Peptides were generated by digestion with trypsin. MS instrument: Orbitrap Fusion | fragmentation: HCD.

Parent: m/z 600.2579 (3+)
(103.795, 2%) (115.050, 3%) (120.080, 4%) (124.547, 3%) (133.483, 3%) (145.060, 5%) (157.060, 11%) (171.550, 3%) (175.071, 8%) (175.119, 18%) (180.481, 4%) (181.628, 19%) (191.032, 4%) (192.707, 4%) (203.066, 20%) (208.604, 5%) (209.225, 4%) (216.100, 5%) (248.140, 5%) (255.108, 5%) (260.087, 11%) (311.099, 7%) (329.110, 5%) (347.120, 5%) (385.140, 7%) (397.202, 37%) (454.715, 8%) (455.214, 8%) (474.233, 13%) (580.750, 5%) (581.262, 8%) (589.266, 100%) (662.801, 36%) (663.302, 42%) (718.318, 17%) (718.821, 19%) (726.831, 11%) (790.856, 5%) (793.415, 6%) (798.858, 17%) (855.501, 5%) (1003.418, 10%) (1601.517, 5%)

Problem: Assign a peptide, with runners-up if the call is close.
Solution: SDGSQFPGDDYRPSDR (99%)

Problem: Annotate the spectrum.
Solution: 589.27 -> y10²⁺; 663.30 -> y11²⁺ iso1; 397.20 -> y6²⁺; 662.80 -> y11²⁺; 203.07 -> b2; 718.82 -> y12-NH3²⁺ iso1; 175.12 -> y1; 798.86 -> y14²⁺; 718.32 -> y12-NH3²⁺; 474.23 -> y4; 260.09 -> b3; 726.83 -> y12²⁺; 455.21 -> y7²⁺ iso1; 454.72 -> y7²⁺; 175.07 -> a2; 145.06 -> internal-GS; 580.75 -> y10-NH3²⁺; 347.12 -> b4; 216.10 -> internal-SQ; 329.11 -> b4-H2O; 120.08 -> imm F

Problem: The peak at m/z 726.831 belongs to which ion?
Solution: That peak, m/z 726.831, is y12²⁺: the last 12 residues (QFPGDDYRPSDR), charge 2+.

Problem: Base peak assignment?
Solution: m/z 589.266: y10²⁺, the last 10 residues (PGDDYRPSDR), charge 2+.

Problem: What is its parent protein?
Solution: AT4g34920/F11I11_160 (T11I11.160, Q9SW43), residues 28 to 43 (shared; other genes: 1).

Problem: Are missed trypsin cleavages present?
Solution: No missed cleavages.